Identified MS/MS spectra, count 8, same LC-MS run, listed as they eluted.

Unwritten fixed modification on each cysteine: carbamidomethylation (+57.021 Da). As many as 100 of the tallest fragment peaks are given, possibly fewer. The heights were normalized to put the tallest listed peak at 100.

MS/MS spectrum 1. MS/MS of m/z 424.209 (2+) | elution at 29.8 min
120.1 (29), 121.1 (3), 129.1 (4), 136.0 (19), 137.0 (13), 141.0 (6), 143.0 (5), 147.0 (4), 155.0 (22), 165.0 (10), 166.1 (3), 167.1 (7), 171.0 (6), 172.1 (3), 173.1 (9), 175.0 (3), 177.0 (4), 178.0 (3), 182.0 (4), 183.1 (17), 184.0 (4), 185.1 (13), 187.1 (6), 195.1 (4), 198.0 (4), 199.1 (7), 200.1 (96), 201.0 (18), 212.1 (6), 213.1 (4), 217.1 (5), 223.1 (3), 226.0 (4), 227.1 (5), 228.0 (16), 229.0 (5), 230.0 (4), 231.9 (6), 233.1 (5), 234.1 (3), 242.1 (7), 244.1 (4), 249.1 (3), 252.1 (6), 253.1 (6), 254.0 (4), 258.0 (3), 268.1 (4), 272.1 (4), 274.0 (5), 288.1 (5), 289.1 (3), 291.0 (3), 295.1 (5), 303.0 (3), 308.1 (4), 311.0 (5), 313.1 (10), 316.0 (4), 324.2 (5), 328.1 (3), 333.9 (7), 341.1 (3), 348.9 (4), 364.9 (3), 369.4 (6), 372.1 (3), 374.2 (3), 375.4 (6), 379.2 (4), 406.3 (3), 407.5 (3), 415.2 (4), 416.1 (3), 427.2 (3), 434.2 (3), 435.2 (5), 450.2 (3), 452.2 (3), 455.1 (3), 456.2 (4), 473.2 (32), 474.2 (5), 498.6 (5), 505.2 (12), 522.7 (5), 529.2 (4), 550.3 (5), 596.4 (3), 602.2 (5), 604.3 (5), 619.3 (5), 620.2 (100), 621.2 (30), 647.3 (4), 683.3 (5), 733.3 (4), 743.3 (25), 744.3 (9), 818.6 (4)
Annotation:
ion	m/z
immonium F	120.1
y1-H2O	167.1
y1	185.1
a2	200.1
b2	228.0
y2	242.1
y3	313.1
y4-NH3	456.2
y4	473.2
y4 M+1	474.2
y5	620.2
y5 M+1	621.2
y6	733.3
Peptide call: NIFCAGR[+10.0083]
Chance of being right: 0.99
Not ruled out: none
Modifications: a heavy SILAC label on R7
Protein match: T-complex protein 1 subunit eta (CCT7, P42943)
Location: 311-317
Precursor neutral mass: 846.403 Da

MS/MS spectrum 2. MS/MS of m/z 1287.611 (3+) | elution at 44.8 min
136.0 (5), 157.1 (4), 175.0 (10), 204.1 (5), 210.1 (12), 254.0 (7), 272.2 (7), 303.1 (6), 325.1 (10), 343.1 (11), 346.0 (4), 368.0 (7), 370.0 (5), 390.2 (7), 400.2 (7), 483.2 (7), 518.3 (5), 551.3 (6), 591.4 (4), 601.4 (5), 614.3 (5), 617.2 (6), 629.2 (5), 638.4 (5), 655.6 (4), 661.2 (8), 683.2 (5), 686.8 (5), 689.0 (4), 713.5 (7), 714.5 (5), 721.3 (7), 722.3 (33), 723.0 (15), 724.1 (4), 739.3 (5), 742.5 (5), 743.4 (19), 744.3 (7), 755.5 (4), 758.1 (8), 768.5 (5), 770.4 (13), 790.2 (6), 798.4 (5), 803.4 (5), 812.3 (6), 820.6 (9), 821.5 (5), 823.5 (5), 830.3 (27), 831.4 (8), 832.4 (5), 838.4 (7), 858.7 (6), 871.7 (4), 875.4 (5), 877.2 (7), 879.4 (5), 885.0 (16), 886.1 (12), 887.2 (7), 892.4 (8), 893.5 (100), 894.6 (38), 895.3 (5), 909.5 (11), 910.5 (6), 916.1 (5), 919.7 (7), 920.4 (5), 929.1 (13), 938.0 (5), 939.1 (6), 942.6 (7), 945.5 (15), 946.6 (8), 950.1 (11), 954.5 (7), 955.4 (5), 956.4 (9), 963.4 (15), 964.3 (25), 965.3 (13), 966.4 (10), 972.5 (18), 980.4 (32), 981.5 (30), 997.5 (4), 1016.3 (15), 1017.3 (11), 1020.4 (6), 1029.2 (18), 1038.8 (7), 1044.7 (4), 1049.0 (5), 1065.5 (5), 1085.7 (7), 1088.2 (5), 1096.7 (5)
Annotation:
ion	m/z
y1	175.0
y2	303.1
y3	390.2
b4	400.2
b5-H2O	483.2
y4	518.3
b6	638.4
y14++ or b7-NH3	722.3
b7	739.3
y6	743.4
y6 M+1	744.3
y7	830.3
y7 M+1	831.4
b8	838.4
y18++	893.5
b9	909.5
b9 M+1	910.5
b19-H2O++	929.1
y8	945.5
y8 M+1	946.6
y19++	950.1
b10-NH3	963.4
b20-H2O++	972.5
b10	980.4
y9	1016.3
y9 M+1	1017.3
b21-H2O++	1029.2
Peptide call: QTAVTHTVAAPSSMGSNFSSIPSSAPSSGVADSPQQSQR selected as M+1
Chance of being right: 0.99
Not ruled out: none
Modifications: none
Protein match: DNA ligase 1 (CDC9, P04819)
Location: 87-125
Precursor neutral mass: 3859.811 Da (M+1 peak)

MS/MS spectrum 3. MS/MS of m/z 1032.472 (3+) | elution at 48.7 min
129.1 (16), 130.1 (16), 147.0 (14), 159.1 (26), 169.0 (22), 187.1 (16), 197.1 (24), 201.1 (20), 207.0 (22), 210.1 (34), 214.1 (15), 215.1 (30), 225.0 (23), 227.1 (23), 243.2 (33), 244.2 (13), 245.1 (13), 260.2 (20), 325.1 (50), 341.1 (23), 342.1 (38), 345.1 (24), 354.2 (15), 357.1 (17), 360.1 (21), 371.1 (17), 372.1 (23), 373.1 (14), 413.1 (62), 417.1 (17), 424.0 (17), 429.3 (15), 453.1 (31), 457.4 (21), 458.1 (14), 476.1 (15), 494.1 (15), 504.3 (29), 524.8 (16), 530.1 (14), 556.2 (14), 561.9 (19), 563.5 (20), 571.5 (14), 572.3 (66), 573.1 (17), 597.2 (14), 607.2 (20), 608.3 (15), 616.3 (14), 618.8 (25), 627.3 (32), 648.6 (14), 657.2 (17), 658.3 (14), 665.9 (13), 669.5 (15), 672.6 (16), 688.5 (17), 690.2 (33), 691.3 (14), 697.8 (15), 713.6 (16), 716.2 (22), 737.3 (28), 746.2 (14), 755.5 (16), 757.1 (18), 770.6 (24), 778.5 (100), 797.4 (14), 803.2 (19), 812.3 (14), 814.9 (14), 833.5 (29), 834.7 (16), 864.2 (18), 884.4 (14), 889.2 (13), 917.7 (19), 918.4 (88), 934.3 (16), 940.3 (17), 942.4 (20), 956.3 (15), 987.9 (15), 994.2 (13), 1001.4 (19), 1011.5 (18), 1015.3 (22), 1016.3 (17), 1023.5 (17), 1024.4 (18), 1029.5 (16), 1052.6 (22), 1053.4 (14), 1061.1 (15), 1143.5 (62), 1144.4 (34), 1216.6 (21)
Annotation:
ion	m/z
y1	147.0
a2	215.1
b2	243.2
y2	260.2
b3-H2O	354.2
b3	372.1
y4	504.3
b5	530.1
y10++	572.3
y6	690.2
y6 M+1	691.3
y14++	778.5
y7	803.2
y8	918.4
y10	1143.5
y10 M+1	1144.4
b11	1216.6
Peptide call: ELESAAYDHAEPVQPEDAPQDIAN[+0.9840]DELK
Chance of being right: 0.98
Not ruled out: none
Modifications: deamidation on N24
Protein match: 3-isopropylmalate dehydratase (LEU1, P07264)
Location: 500-527
Precursor neutral mass: 3094.394 Da

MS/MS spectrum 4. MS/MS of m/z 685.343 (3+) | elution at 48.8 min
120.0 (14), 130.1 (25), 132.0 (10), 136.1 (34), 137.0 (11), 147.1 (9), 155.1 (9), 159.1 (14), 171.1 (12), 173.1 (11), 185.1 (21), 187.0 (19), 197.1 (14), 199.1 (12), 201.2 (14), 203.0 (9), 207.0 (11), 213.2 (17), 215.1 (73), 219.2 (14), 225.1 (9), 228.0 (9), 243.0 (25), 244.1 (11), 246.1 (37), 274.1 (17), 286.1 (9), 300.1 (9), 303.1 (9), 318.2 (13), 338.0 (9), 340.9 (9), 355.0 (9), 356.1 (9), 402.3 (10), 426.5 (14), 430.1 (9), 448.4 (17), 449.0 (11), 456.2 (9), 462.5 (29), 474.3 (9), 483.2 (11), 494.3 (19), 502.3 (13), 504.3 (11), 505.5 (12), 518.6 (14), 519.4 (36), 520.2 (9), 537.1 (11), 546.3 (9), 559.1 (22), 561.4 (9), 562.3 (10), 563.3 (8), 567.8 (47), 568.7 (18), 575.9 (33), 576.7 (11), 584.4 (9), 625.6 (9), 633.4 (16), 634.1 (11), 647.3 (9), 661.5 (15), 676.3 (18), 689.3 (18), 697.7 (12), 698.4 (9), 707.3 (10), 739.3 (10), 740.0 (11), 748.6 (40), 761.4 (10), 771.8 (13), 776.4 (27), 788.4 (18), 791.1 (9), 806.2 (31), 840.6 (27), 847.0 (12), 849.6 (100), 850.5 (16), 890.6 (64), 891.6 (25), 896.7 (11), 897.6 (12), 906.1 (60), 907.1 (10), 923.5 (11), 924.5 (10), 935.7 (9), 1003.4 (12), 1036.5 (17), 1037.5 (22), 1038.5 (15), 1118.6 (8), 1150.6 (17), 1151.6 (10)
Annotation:
ion	m/z
immonium F	120.0
y1	147.1
a2	215.1
b2	243.0
y2	303.1
y3	402.3
y9++	502.3
y11++	633.4
y6	689.3
y13++	748.6
y7	776.4
b7	788.4
y14++	806.2
y15++	849.6
y16++	906.1
y9	1003.4
y10	1118.6
Peptide call: ELISDTEFDNLSSAEVRK selected as M+1
Chance of being right: 0.99
Not ruled out: none
Modifications: none
Protein match: Nucleolar complex-associated protein 3 (NOC3, Q07896)
Location: 454-471
Precursor neutral mass: 2053.007 Da (M+1 peak)

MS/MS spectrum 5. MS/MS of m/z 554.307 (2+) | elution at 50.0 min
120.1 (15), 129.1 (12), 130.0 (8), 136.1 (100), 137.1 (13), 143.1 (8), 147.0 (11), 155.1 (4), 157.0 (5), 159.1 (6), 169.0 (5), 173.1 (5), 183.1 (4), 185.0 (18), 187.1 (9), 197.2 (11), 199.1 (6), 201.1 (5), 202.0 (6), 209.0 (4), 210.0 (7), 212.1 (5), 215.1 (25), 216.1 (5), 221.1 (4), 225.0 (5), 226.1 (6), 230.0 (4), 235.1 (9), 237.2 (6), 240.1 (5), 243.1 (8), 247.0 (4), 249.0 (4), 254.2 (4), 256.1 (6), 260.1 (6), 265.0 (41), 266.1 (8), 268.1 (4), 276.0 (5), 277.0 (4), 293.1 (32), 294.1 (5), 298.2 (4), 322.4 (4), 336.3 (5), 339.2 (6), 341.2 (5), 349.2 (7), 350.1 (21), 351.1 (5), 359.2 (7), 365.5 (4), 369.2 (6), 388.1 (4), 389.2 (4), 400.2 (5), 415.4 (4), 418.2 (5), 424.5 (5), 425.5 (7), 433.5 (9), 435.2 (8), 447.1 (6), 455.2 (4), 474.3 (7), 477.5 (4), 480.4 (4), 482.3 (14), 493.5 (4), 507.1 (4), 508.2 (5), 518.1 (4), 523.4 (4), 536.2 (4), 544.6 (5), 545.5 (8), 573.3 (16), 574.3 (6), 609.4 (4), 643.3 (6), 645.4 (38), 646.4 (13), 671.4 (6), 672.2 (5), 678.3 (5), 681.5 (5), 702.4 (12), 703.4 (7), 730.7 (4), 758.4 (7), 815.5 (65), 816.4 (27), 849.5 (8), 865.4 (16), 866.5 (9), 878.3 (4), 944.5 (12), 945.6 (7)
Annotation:
ion	m/z
y1	185.0
y2	256.1
a2	265.0
b2	293.1
b3	350.1
b3 M+1	351.1
y3	369.2
y4	482.3
precursor-H2O++	545.5
y5	645.4
y5 M+1	646.4
y6	758.4
y7	815.5
y7 M+1	816.4
y8	944.5
y8 M+1	945.6
Peptide call: YEGIYLIAR[+10.0083]
Chance of being right: 0.99
Not ruled out: none
Modifications: a heavy SILAC label on R9
Protein match: Small ribosomal subunit protein mS27 (MRP13, P12686)
Location: 274-282
Precursor neutral mass: 1106.599 Da

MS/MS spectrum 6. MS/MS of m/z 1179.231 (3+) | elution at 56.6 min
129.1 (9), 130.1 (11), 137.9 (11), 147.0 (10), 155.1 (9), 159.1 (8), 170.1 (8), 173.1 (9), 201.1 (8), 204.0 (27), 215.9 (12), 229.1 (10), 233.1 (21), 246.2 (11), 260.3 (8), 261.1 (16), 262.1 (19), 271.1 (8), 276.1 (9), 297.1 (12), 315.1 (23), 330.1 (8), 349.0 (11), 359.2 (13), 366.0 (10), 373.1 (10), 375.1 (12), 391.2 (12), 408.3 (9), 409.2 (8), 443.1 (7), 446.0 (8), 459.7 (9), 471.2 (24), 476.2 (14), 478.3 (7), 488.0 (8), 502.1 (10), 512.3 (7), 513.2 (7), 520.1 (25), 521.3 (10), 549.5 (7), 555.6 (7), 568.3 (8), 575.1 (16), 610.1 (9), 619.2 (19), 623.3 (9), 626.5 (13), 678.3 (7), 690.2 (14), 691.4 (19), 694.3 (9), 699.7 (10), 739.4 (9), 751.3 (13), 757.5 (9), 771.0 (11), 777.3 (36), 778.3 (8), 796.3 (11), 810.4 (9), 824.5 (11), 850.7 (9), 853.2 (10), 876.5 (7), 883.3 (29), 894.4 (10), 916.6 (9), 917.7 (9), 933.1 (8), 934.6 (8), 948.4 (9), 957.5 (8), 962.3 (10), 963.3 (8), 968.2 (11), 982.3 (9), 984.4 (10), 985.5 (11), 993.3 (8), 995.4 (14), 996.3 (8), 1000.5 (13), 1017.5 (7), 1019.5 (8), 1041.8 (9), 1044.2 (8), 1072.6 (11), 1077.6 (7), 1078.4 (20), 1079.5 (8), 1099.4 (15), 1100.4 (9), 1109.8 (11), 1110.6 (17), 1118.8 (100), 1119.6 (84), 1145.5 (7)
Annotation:
ion	m/z
y1-H2O	129.1
y1	147.0
a2	233.1
b2	261.1
y2	262.1
b3-H2O	330.1
y3-H2O	373.1
y3	391.2
y4-H2O	502.1
y4	520.1
y4 M+1	521.3
y5	619.2
b6-H2O	678.3
y6	690.2
y7	777.3
y7 M+1	778.3
a7	796.3
y16++	876.5
y17++	933.1
y10	1077.6
Peptide call: FISNSFKPYVLTDASLSQSNEENSVSAVEEDK selected as M+1
Chance of being right: 0.98
Not ruled out: none
Modifications: none
Protein match: UBP3-associated protein BRE5 (BRE5, P53741)
Location: 140-171
Precursor neutral mass: 3534.671 Da (M+1 peak)

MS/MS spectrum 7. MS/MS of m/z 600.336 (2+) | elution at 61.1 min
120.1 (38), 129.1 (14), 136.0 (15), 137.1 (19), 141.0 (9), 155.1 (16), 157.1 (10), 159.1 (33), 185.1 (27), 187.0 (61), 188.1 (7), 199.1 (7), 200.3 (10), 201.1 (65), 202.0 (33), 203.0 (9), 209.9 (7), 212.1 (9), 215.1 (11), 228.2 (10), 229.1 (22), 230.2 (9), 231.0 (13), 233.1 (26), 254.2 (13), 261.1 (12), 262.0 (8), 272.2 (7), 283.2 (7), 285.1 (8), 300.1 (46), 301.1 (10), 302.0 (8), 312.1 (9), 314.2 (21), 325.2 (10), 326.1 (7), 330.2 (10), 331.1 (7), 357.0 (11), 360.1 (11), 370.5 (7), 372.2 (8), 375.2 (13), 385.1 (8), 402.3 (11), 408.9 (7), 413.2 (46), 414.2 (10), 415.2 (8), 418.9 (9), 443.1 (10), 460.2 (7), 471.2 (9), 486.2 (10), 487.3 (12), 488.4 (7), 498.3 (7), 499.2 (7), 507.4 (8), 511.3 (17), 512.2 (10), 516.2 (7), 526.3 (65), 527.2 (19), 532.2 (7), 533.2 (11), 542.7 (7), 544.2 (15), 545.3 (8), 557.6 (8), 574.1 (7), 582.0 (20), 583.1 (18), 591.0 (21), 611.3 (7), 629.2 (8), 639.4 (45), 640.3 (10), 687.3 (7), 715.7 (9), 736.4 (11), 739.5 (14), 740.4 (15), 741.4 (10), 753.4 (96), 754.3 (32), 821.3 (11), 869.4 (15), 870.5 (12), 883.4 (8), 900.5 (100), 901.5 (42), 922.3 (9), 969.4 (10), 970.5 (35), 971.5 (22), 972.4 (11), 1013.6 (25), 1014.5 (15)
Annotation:
ion	m/z
immonium F	120.1
a2	159.1
y1	185.1
b2	187.0
a3	272.2
b3	300.1
y2	314.2
y3	413.2
y3 M+1	414.2
y8-H2O++	498.3
y8++	507.4
y4	526.3
y4 M+1	527.2
y5	639.4
y5 M+1	640.3
y6-NH3	736.4
y6	753.4
y6 M+1	754.3
b8-NH3	869.4
y7	900.5
y7 M+1	901.5
y8	1013.6
y8 M+1	1014.5
Peptide call: GELFNLLVER[+10.0083]
Chance of being right: 0.99
Not ruled out: none
Modifications: a heavy SILAC label on R10
Protein match: Serine/threonine-protein kinase GIN4 (GIN4, Q12263)
Location: 116-125
Precursor neutral mass: 1198.657 Da

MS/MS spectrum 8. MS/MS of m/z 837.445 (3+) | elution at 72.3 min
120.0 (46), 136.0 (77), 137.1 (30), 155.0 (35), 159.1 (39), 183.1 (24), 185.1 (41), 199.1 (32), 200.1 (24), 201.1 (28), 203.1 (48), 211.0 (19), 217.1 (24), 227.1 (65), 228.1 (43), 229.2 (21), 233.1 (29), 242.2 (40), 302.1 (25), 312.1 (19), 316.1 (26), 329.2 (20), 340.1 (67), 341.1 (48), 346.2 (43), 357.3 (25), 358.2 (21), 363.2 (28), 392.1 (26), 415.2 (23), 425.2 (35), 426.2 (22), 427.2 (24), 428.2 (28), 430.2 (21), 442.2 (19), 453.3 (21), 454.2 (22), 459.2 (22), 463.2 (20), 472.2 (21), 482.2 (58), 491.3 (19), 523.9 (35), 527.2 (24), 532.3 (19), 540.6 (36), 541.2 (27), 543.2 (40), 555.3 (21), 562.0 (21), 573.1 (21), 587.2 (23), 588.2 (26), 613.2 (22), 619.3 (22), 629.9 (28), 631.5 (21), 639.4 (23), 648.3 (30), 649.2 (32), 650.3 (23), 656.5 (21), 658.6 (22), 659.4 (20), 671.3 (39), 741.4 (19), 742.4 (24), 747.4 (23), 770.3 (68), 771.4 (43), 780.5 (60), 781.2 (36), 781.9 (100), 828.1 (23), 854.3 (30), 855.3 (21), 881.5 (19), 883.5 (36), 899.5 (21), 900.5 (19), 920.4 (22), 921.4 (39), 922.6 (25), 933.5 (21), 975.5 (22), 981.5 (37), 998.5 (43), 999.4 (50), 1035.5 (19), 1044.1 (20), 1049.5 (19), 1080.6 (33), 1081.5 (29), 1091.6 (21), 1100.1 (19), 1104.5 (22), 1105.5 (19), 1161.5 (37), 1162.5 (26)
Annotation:
ion	m/z
immonium Y	136.0
y1	155.0
a2	199.1
b2	227.1
y2	242.2
y3 or b7++	357.3
y4	428.2
b4 or y8++	442.2
y5	543.2
b5	555.3
b13++	619.3
b6-NH3	639.4
y6	671.3
a8	742.4
y7	770.3
y7 M+1	771.4
y8	883.5
y17++	899.5
b18++	920.4
b19-H2O++	975.5
b10	981.5
y9	998.5
y20++	1035.5
b11	1080.6
y10	1161.5
y10 M+1	1162.5
Peptide call: ILTNLTGGPNVVGLYDIVQDADSK[+8.0142]
Chance of being right: 0.99
Not ruled out: none
Modifications: a heavy SILAC label on K24
Protein match: Casein kinase II subunit alpha' (CKA2, P19454)
Location: 95-118
Precursor neutral mass: 2509.313 Da

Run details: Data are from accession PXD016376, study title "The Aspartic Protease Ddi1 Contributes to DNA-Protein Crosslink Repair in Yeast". Organism: Saccharomyces cerevisiae. The peptides result from digestion with trypsin. Acquired on Orbitrap Fusion with HCD. Fragment m/z values are accurate only to about 0.5.